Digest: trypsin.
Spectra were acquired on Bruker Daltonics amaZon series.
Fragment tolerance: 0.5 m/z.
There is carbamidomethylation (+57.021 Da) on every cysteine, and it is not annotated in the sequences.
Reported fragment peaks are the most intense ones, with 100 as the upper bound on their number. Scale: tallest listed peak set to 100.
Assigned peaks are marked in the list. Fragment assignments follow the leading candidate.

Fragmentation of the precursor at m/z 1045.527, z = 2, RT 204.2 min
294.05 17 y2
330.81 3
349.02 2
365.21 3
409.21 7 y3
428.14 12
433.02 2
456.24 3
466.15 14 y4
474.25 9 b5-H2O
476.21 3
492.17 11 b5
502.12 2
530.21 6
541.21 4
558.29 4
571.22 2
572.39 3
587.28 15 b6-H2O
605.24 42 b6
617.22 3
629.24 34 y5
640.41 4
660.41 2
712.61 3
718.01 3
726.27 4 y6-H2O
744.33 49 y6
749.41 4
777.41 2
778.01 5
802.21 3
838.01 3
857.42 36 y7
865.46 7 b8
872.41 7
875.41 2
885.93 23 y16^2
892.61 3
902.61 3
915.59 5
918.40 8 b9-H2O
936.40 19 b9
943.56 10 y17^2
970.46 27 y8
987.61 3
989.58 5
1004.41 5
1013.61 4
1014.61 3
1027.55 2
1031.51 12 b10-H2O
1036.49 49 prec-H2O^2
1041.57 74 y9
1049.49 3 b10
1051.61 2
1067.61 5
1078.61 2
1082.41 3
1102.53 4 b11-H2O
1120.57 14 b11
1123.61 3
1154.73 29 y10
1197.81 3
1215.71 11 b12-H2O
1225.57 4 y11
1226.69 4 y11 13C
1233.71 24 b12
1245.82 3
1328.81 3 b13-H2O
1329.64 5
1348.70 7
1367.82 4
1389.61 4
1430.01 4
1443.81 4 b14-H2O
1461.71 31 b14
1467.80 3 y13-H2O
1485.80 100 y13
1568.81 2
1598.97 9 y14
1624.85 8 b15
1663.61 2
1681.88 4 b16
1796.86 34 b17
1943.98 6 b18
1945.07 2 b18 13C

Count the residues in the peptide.
Residues: 19.

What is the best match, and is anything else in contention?
GFDGDLPYAIALLDYGDFK (prob. 99%)

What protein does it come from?
DUF35 domain-containing protein (dsmv_3734, S7VKC5), residues 88 to 106.

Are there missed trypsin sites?
No, none.

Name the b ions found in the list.
b5, b6, b8, b9, b10, b11, b12, b14, b15, b16, b17 and b18.

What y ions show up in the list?
y2, y3, y4, y5, y6, y7, y8, y9, y10, y11, y13, y14, y16 and y17.